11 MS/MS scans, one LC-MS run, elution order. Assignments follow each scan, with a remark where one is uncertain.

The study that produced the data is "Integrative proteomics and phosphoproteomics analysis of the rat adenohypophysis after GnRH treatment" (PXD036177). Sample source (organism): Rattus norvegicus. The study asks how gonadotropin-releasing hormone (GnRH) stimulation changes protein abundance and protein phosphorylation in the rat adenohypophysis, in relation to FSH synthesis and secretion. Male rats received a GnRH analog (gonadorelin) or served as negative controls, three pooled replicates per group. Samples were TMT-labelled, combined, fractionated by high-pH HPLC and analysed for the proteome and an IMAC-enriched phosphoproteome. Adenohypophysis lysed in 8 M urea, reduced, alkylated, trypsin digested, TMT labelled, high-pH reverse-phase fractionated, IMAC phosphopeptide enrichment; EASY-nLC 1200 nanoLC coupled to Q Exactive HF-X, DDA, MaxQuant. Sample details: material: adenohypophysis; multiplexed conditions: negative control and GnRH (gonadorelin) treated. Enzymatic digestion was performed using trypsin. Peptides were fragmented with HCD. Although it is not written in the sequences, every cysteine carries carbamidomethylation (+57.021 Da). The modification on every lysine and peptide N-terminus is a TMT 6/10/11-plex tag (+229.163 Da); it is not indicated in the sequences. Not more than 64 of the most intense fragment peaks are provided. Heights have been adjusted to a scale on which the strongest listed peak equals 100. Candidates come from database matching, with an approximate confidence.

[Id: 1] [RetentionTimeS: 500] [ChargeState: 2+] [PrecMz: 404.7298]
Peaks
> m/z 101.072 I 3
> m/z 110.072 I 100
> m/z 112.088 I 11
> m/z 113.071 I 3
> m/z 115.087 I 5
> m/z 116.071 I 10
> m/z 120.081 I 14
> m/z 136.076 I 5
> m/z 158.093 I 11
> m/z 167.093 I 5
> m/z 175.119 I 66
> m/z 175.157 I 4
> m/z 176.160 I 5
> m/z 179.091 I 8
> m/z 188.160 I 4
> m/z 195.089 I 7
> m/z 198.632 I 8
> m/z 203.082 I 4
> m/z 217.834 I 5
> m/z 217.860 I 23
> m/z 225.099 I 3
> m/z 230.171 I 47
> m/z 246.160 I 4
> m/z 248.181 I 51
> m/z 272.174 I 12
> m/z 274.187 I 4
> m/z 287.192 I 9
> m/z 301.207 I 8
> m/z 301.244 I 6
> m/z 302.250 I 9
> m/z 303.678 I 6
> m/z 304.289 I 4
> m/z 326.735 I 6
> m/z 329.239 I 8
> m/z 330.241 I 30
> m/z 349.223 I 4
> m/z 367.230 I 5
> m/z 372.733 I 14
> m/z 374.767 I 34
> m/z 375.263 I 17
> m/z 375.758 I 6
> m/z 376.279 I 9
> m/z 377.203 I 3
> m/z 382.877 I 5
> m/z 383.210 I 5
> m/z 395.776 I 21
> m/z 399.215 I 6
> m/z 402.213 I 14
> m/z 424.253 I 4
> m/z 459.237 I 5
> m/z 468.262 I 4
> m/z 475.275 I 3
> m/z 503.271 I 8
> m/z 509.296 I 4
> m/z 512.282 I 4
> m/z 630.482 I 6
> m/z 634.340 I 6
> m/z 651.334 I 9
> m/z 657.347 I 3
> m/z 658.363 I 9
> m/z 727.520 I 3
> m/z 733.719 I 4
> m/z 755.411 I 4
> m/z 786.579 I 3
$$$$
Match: no confident match
Precursor neutral mass: 807.445 Da

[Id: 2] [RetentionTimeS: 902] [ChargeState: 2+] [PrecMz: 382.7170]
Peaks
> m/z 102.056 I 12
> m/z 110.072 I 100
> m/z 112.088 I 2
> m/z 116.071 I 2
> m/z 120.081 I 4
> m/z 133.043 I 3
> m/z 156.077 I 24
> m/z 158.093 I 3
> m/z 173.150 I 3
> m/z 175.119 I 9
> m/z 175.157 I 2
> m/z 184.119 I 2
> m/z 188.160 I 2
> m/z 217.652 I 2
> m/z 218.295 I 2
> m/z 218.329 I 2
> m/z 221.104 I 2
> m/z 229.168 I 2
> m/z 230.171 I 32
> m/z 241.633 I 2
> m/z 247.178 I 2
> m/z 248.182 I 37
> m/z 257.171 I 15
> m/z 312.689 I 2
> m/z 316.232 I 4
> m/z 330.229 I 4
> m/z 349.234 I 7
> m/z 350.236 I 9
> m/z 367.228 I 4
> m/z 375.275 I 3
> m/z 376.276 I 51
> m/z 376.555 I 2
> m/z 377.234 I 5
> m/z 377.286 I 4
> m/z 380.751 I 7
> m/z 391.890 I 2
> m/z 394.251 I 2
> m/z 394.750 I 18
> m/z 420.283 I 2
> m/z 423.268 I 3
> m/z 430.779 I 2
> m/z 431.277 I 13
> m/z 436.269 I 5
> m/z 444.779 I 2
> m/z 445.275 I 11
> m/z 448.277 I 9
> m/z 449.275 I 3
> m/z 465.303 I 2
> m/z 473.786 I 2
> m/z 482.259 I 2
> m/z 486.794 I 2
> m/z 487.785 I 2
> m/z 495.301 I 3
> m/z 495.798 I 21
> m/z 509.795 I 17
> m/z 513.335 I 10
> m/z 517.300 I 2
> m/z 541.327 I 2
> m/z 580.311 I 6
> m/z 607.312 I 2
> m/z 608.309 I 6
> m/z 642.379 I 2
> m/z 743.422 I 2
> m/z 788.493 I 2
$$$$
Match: none found
Precursor neutral mass: 763.419 Da

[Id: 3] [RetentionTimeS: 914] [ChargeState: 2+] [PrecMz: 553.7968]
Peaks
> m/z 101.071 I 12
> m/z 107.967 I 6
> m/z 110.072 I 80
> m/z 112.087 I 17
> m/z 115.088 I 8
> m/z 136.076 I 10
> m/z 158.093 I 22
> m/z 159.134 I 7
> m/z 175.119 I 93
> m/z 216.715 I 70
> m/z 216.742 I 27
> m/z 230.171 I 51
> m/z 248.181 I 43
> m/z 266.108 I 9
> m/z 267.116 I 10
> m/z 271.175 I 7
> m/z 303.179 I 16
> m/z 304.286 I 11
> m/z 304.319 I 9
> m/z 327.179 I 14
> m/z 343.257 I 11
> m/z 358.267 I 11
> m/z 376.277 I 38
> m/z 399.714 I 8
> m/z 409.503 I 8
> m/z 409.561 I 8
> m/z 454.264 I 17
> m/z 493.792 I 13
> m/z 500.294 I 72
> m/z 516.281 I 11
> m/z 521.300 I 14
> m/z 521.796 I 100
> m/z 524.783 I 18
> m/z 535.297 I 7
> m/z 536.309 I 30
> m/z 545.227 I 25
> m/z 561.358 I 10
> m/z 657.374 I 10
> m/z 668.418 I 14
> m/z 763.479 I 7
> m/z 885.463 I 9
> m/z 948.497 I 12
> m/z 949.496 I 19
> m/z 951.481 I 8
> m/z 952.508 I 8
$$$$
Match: no peptide assigned
Precursor neutral mass: 1105.579 Da

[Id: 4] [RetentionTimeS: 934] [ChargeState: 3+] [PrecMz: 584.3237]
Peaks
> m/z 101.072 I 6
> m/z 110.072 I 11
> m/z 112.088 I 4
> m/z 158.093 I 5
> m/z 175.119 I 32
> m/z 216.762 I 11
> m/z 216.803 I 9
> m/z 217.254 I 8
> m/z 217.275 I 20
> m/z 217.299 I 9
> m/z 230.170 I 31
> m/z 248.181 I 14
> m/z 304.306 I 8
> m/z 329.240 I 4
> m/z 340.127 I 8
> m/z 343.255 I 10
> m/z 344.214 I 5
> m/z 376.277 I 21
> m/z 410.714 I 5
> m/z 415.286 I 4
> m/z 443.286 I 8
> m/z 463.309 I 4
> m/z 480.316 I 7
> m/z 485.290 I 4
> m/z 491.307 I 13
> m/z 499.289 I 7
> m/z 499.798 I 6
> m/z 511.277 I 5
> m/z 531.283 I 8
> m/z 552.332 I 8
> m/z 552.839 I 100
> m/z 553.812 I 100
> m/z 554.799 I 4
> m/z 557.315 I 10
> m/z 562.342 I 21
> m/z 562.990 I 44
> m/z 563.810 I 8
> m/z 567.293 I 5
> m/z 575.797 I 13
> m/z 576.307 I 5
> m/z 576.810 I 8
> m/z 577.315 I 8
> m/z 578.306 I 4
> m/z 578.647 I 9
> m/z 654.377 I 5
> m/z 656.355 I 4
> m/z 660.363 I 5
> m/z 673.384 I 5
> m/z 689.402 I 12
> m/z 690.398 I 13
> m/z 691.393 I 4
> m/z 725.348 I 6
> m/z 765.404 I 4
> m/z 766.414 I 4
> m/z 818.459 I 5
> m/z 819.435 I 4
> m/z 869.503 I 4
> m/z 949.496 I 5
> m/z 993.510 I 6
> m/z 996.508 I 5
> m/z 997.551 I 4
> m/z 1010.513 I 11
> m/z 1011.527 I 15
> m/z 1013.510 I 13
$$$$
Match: RAESM[+15.9949]LQQADK (fairly high, 90%)
Explained intensity: 25%
Organism: Rattus norvegicus
Precursor neutral mass: 1749.949 Da
Peak assignments: [(562.990, "precursor-CH4SO+++"), (230.170, "tag ion"), (376.277, "y1"), (562.342, "y3"), (491.307, "y2"), (690.398, "y4"), (578.647, "precursor-NH3+++"), (531.283, "b7++"), (101.072, "imm. Q"), (673.384, "b4"), (818.459, "y5"), (410.714, "b5++"), (869.503, "b6-CH4SO"), (112.088, "imm. R-NH3"), (656.355, "b4-NH3")]

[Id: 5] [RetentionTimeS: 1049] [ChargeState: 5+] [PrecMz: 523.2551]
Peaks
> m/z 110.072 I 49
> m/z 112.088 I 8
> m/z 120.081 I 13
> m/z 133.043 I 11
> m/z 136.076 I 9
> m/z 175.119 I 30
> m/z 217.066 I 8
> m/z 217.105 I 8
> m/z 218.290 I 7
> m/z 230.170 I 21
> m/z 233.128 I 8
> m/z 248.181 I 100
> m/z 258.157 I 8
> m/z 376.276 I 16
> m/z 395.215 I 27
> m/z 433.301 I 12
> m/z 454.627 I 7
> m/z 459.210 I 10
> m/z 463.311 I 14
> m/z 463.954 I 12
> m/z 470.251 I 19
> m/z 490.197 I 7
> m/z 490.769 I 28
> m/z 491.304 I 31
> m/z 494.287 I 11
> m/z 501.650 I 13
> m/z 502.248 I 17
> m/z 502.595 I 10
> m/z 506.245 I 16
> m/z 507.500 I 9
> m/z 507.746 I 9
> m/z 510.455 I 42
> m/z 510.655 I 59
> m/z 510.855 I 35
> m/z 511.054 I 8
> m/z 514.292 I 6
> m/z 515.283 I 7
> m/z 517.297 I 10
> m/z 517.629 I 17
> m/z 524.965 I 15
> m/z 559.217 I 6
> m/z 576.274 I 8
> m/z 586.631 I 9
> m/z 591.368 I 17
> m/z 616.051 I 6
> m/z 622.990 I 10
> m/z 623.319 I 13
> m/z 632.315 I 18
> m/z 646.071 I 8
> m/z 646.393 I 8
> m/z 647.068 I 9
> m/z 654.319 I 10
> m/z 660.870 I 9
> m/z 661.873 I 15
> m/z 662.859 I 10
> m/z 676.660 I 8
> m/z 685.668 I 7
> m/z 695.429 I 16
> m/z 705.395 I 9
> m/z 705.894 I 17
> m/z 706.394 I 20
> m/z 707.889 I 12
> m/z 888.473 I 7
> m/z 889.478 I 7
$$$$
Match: no reliable match
Precursor neutral mass: 2611.239 Da

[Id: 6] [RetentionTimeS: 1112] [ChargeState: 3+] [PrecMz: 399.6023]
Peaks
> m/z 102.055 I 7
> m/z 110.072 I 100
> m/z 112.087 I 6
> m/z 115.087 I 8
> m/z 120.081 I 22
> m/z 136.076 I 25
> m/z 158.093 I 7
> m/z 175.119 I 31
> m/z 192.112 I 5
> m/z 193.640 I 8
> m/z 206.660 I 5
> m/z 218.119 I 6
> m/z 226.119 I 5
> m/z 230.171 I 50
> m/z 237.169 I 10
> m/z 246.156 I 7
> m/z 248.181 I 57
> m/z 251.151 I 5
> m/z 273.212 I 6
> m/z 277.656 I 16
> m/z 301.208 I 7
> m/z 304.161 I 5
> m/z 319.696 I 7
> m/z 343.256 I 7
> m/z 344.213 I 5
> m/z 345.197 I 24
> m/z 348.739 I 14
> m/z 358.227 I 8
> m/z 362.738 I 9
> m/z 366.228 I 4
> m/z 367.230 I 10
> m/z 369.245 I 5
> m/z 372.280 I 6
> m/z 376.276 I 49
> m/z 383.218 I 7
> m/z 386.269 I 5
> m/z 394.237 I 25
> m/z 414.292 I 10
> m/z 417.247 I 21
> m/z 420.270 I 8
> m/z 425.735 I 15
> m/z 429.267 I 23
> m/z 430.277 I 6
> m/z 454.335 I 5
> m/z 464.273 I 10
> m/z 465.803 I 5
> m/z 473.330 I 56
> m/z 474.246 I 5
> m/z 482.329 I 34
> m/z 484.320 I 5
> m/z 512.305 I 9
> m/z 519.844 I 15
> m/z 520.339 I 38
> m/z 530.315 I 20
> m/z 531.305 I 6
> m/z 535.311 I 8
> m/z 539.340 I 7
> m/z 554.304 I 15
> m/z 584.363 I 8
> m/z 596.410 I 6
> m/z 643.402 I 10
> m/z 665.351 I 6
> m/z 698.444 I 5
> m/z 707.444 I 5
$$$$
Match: LAGRPPK (very low, 30%); else none of these (medium, 70%)
Precursor neutral mass: 1195.785 Da
Peak assignments: [(473.330, "y2"), (230.171, "tag ion"), (376.276, "y1"), (414.292, "b2"), (237.169, "y2++"), (362.738, "b5++"), (343.256, "b1"), (112.087, "imm. R-NH3"), (707.444, "b5-NH3")]
Looks chimeric with: QATLHLER, 3+, precursor 399.57. Ions: y1 175.119, y2 304.161, y3 417.247, b2 429.267, b3 530.315, y4 554.304, b4 643.402

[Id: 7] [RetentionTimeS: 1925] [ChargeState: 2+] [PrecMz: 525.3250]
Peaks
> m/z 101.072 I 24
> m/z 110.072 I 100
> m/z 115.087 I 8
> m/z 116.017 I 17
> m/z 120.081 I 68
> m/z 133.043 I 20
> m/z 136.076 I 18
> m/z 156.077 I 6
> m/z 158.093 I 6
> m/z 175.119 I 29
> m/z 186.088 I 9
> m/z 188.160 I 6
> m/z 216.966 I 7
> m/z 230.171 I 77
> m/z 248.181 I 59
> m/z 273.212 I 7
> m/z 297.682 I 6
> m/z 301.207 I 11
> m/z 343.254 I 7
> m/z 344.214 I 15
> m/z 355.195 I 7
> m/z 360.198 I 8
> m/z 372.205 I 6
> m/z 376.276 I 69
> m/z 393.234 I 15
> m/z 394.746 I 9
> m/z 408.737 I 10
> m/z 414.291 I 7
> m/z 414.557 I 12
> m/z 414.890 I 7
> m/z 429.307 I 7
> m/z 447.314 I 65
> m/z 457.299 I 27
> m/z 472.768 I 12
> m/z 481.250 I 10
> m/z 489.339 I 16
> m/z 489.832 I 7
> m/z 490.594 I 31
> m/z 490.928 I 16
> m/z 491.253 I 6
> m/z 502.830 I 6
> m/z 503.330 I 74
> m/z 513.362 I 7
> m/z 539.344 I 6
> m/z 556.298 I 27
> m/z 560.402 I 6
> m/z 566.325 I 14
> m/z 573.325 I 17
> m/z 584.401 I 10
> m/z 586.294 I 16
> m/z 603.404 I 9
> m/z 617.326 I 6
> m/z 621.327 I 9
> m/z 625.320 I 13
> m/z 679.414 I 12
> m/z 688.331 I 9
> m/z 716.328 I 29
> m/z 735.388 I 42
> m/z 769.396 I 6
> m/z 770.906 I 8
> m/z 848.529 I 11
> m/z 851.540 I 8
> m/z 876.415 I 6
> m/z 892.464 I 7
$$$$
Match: unknown
Precursor neutral mass: 1048.635 Da

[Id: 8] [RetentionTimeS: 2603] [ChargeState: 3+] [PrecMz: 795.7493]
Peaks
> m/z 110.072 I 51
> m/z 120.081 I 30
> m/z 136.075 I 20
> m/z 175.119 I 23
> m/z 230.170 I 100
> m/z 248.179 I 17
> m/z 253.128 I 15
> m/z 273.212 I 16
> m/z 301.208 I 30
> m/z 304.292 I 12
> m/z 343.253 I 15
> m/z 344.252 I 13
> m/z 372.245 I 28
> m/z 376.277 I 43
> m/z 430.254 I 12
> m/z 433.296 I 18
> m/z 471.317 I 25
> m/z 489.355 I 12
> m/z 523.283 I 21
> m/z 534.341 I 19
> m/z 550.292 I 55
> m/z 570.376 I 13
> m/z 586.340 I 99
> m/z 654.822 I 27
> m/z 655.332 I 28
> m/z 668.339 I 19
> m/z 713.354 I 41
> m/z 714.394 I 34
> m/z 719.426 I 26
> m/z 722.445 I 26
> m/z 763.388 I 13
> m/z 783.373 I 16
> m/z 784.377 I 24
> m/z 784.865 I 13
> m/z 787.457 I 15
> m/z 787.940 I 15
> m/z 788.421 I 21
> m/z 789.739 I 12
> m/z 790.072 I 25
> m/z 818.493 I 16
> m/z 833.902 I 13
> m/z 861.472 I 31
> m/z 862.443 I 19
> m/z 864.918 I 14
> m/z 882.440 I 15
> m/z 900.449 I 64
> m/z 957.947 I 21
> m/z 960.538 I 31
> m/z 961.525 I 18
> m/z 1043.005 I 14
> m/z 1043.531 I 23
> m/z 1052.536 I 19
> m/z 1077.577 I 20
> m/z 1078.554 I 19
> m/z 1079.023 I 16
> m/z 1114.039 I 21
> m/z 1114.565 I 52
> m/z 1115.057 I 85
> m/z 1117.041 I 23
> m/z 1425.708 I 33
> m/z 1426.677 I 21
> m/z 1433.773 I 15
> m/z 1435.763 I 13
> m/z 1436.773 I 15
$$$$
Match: unidentified
Precursor neutral mass: 2384.226 Da

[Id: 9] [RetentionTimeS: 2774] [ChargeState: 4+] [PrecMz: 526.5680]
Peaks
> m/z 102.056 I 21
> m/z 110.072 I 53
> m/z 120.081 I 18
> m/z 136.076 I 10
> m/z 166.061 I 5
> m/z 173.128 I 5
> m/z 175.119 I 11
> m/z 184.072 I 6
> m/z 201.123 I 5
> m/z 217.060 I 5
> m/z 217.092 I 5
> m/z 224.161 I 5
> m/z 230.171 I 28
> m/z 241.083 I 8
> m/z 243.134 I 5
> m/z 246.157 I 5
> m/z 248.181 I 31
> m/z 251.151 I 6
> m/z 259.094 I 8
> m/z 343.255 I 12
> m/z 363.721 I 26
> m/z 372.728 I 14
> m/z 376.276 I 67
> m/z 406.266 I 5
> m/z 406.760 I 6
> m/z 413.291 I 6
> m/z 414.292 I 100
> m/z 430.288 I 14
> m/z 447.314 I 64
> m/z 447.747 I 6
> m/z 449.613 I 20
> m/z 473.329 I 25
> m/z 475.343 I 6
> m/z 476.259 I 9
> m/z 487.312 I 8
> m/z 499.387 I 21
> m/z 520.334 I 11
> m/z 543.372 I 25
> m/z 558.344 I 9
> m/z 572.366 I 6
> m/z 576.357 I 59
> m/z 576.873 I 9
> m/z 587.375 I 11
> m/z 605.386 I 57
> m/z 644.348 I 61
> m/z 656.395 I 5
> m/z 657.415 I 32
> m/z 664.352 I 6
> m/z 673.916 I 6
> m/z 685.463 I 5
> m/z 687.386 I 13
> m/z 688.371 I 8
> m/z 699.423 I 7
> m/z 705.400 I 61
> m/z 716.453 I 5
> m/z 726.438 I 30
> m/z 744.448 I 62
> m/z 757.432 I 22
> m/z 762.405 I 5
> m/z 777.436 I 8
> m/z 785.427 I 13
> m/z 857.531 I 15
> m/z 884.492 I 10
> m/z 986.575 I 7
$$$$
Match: no peptide assigned
Precursor neutral mass: 2102.243 Da

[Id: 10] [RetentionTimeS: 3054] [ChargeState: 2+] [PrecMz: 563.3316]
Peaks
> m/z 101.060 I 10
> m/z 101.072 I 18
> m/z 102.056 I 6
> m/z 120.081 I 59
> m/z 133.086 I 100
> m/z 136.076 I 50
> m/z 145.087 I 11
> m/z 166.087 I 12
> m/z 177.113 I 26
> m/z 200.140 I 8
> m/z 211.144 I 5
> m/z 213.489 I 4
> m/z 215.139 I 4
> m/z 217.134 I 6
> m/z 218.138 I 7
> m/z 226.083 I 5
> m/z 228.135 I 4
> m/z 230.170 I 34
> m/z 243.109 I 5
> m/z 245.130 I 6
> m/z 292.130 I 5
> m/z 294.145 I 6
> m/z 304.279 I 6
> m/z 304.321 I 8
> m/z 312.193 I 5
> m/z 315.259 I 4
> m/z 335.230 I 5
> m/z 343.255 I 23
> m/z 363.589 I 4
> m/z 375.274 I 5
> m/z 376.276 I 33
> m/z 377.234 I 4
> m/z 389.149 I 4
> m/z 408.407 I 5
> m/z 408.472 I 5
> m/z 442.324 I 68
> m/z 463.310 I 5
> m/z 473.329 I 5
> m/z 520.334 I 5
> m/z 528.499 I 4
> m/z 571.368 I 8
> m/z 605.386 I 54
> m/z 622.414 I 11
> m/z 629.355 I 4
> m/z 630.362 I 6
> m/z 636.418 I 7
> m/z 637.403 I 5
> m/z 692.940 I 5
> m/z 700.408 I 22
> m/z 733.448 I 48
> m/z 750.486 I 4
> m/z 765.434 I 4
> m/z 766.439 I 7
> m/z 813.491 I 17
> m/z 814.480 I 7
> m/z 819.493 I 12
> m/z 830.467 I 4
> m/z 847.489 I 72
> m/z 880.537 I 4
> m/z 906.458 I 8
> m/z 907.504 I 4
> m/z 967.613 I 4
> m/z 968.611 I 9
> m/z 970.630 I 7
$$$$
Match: unknown
Precursor neutral mass: 1124.649 Da

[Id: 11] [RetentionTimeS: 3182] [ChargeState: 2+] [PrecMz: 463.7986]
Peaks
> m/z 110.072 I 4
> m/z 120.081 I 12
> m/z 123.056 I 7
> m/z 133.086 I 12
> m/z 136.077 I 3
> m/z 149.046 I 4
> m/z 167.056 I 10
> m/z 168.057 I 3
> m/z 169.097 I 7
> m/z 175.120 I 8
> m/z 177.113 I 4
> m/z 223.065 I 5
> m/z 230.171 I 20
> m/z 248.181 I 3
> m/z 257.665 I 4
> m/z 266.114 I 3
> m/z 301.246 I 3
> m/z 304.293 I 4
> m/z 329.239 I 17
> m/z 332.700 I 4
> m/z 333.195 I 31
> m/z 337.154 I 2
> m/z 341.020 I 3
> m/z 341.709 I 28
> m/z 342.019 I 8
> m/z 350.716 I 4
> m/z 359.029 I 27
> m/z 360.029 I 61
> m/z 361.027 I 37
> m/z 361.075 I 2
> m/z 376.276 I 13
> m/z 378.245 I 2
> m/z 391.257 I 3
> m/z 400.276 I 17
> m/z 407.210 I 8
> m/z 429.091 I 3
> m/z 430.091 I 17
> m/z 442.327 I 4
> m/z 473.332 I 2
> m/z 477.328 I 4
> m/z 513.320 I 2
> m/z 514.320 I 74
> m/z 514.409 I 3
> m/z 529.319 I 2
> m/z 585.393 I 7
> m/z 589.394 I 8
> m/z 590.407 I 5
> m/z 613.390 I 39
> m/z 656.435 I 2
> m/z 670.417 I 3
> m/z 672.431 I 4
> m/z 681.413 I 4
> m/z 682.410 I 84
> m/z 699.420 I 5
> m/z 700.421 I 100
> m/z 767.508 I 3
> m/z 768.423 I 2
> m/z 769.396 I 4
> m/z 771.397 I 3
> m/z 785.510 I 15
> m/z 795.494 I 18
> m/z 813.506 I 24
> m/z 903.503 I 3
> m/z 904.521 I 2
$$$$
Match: no reliable match
Precursor neutral mass: 925.583 Da